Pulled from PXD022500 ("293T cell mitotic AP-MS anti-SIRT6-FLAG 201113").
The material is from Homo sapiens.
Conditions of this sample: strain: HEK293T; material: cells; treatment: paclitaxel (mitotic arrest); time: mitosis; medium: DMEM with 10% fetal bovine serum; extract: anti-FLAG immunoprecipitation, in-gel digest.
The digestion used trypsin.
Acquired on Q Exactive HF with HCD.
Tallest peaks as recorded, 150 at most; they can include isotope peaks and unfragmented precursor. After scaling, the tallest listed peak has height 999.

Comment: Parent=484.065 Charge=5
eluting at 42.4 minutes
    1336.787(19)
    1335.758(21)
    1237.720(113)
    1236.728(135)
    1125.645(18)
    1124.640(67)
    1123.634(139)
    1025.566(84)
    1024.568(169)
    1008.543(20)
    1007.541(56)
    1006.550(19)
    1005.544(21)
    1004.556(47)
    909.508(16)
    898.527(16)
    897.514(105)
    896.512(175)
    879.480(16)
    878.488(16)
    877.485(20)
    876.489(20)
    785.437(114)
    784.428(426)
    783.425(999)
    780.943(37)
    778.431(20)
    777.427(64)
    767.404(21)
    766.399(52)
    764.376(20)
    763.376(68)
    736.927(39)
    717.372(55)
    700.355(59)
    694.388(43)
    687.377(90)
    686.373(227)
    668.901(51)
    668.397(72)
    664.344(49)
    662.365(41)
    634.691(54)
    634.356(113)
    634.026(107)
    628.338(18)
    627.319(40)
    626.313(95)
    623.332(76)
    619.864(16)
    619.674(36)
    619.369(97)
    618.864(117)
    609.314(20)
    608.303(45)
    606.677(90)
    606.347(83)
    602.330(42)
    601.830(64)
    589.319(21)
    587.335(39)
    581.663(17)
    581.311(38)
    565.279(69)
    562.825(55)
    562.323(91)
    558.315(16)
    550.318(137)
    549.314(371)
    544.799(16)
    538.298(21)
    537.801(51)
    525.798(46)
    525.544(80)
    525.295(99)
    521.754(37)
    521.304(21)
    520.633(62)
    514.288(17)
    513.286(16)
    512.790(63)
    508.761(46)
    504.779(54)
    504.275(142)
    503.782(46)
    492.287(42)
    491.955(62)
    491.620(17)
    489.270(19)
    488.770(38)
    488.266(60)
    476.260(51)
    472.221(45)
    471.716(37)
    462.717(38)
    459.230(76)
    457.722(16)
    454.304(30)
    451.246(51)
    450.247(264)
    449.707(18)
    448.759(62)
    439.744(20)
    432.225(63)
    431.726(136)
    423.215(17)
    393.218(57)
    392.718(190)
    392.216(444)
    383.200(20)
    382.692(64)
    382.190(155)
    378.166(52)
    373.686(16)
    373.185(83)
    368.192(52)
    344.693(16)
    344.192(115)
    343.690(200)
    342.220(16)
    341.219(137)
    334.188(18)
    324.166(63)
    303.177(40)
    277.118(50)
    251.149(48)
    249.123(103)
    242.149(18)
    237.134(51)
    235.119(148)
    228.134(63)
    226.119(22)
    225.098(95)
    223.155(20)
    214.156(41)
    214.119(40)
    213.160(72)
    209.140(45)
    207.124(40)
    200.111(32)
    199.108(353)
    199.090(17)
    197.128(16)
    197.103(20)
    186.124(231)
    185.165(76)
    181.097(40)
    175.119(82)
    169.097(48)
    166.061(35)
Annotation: 783.43 is y6, 392.22 is y6++, 784.43 is y6 M+1, 549.31 is y4, 450.25 is y3, 686.37 is y5, 343.69 is y5++, 392.72 is y6++ M+1, 896.51 is y7, 1024.57 is y8, 235.12 is internal PH, 504.28 is y8-NH3++, 1123.63 is y9, 550.32 is y4 M+1, 341.22 is internal LVQ, 1236.73 is y10, 618.86 is y10++, 344.19 is y5++ M+1, 785.44 is y6 M+2, 897.51 is y7 M+1, 619.37 is y10++ M+1, 225.10 is internal SH, 562.32 is y9++, 606.68 is y16+++ M+1, 687.38 is y5 M+1, 1025.57 is y8 M+1, 606.35 is y16+++, 175.12 is y1, 623.33 is b17+++, 185.17 is internal VL-CO, 668.40 is y11++, 213.16 is internal VL, 1124.64 is y9 M+1, 228.13 is internal VQ, 512.79 is y8++, 324.17 is internal SHV, 520.63 is y13+++, 448.76 is y7++, 393.22 is y6++ M+2, 1007.54 is y8-NH3, 562.83 is y9++ M+1, 504.78 is y8-NH3++ M+1, 766.40 is y6-NH3, 368.19 is b3, 237.13 is internal HV, 668.90 is y11++ M+1, 476.26 is internal QLPH, 451.25 is y3 M+1, 209.14 is internal HV-CO, 214.16 is internal QL-CO, 207.12 is internal PH-CO, 303.18 is y2, 736.93 is y12++, 587.34 is y15+++, 454.30 is internal LVQL, 767.40 is y6-NH3 M+1, 1008.54 is y8-NH3 M+1, 609.31 is internal PHVFQ, 197.10 is internal SH-CO, 1125.65 is y9 M+2, 242.15 is internal QL, 334.19 is internal PHV, 491.62 is y12+++, 197.13 is internal VP, 342.22 is internal LVQ M+1, 879.48 is y7-NH3, 344.69 is y5++ M+2
Sequence: [Carbamidomethyl]-NVPMTGSISHVLVQLPHVFQR 0.65 / another sequence or form 0.35
Precursor neutral mass: 2415.289 Da